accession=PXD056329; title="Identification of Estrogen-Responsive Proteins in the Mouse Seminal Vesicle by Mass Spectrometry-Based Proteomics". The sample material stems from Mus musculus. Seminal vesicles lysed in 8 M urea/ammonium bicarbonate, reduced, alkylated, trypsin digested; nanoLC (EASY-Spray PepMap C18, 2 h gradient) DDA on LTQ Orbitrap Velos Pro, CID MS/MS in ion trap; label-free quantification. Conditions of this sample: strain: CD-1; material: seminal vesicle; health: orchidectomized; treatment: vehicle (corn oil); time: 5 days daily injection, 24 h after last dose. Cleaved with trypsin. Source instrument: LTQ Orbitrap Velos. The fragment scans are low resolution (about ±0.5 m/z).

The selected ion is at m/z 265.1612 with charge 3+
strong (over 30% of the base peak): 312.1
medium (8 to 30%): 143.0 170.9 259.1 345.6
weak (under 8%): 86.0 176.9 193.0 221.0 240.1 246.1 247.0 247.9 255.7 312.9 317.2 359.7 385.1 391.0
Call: GLTHPIR, probability 0.70
Precursor neutral mass: 792.462 Da
Matched peaks:
- 385.1: y3+
- 193.0: y3++
- 312.1: y5++
- 170.9: b2+
- 359.7: y6-H2O++
- 143.0: a2+